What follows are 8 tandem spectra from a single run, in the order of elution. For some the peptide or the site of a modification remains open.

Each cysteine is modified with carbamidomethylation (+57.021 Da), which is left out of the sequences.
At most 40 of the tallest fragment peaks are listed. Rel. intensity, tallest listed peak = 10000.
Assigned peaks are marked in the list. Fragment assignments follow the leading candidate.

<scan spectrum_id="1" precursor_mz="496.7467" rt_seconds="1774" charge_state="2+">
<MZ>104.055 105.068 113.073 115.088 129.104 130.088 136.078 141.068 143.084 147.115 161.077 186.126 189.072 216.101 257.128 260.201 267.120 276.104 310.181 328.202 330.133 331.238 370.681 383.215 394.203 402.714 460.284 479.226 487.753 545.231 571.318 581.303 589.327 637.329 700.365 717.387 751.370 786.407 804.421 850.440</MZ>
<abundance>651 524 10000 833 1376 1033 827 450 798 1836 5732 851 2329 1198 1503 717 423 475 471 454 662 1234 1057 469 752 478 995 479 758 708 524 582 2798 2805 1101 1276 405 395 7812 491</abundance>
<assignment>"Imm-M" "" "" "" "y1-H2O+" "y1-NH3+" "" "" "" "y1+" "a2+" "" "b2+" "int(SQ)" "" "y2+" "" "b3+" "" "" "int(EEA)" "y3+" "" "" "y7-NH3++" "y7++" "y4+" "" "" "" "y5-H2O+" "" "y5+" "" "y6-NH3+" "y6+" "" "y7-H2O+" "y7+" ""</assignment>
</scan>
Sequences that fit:
#1 GMSQEEALK - confident, 99%

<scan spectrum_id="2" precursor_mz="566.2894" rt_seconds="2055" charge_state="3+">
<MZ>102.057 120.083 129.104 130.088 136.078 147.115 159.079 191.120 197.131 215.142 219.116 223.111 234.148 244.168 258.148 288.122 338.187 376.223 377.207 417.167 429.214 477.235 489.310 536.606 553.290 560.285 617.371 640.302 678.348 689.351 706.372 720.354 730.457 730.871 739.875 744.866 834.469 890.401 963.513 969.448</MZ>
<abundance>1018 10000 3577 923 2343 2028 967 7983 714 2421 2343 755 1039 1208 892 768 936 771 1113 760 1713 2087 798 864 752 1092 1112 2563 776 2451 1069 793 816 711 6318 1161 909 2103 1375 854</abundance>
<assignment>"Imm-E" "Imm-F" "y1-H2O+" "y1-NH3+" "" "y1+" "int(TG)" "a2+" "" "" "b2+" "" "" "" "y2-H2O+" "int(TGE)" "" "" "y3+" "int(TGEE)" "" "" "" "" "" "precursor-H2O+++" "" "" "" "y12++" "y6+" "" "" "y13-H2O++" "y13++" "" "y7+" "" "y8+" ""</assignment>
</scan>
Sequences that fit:
#1 AFTGEEVEKTEVTEK - confident, 99%

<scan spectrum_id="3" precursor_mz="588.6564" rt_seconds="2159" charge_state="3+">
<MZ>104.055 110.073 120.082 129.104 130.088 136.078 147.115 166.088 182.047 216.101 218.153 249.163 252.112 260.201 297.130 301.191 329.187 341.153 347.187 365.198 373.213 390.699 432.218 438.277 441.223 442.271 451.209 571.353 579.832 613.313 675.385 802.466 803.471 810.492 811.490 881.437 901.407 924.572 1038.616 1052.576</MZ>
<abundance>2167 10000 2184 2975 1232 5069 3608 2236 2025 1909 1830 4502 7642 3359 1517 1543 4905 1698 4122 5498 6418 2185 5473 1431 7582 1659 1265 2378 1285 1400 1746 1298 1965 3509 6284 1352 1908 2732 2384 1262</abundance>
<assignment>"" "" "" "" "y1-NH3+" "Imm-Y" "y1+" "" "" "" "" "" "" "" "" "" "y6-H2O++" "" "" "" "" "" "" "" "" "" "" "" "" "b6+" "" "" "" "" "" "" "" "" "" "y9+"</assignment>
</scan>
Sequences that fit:
#1 KNGQNAVYTIDIDGKK - tentative, 60%

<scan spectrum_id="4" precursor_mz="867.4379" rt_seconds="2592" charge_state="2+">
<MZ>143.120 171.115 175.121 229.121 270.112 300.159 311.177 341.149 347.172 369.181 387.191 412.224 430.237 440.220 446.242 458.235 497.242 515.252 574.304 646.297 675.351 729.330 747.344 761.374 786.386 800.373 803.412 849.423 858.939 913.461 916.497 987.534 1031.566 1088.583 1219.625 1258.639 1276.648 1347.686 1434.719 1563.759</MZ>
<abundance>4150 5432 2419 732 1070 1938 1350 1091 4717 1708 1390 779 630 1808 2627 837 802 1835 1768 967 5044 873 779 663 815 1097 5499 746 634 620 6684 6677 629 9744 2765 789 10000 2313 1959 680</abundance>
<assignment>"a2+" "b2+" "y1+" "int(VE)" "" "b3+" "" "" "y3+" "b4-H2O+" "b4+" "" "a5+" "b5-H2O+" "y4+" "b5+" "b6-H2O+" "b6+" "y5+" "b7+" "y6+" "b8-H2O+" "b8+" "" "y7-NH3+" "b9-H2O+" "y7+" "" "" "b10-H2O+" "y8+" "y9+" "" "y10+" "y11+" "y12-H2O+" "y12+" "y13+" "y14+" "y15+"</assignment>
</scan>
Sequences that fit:
#1 AVESAGMTALQTQVGDR - confident, 99%

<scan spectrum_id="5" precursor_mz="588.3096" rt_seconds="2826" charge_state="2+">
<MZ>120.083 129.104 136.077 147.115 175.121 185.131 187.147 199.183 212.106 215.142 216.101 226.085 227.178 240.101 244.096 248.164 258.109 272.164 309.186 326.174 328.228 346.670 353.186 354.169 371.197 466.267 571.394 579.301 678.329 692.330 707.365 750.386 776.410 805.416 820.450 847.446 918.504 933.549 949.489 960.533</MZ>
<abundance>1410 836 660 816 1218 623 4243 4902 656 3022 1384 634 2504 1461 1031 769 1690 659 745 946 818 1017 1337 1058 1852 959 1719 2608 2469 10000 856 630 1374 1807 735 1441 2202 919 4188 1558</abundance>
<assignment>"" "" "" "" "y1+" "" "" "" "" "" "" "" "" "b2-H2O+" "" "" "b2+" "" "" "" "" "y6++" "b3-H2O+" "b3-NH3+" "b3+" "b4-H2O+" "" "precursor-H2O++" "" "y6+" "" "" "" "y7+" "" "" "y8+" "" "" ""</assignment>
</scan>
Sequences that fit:
#1 QEIIPSMMAR - fairly confident, 90%

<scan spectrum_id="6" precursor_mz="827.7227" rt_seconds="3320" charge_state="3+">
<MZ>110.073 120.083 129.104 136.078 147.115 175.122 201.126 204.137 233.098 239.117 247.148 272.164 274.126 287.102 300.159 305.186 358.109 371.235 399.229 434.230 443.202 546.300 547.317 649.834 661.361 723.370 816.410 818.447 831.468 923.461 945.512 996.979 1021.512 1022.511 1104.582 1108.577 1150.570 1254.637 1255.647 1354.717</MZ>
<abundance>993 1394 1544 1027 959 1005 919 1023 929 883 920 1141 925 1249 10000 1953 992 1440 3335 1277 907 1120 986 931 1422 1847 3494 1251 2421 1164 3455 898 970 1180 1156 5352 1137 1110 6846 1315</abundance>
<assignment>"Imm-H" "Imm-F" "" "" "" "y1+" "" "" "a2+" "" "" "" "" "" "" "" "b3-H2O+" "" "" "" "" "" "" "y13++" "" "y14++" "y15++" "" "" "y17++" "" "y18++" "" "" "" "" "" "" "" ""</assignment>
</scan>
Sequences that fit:
#1 EMDIM[+15.9949]DVWFDSGSSHQAVLAAR - fairly confident, 90%
Further peaks fit a co-eluting peptide: ADIVFYNGLNLETGK (2+), giving y1+ 147.12, y2+ 204.14, b3+ 300.16, y3+ 305.19, b4+ 399.23, y4+ 434.23, b5+ 546.30, y5+ 547.32, y6+ 661.36, y8+ 831.47, y9+ 945.51, y10+ 1108.58, y11+ 1255.65, y12+ 1354.72

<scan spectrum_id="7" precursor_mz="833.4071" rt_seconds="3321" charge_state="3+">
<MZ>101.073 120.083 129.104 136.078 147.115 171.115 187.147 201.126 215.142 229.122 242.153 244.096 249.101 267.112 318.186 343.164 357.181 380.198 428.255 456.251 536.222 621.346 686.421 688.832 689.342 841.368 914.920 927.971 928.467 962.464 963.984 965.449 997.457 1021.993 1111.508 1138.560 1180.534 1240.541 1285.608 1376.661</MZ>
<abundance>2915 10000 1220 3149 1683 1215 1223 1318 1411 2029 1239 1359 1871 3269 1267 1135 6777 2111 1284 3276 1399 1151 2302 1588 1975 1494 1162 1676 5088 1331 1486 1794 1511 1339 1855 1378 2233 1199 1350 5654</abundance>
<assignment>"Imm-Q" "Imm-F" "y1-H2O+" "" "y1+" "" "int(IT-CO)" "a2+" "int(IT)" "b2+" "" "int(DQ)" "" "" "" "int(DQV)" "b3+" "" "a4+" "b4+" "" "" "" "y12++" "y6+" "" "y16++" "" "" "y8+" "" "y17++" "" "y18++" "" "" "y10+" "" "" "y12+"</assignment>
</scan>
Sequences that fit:
#1 LDQVITGM[+15.9949]TFPVSMSWGNHSFK - fairly confident, 90%

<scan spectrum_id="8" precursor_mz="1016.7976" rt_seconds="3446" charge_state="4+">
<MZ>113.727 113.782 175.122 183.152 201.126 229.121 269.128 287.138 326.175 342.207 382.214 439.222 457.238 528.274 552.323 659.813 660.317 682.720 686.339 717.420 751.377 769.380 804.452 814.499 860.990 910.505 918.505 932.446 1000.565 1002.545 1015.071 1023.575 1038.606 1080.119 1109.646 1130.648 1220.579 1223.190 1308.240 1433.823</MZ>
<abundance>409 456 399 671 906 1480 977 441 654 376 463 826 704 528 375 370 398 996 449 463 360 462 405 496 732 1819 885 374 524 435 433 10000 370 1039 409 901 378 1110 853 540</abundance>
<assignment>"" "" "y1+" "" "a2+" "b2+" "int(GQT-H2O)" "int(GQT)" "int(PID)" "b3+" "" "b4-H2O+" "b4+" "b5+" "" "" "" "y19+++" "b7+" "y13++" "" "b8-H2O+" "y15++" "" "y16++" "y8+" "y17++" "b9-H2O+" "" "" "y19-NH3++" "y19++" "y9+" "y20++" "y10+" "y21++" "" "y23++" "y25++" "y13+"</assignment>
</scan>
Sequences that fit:
#1 EVLDAGTTYGNQSIGLGQTIPIDLSSPNIAKPISMGHLR - fairly confident, 90%

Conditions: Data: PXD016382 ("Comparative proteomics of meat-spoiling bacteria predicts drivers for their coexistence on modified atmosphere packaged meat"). Sample details: material: bacterial cells; medium: meat simulation medium; time: exponential growth phase. The digest was prepared with trypsin. Spectra were recorded on Q Exactive HF-X using HCD fragmentation.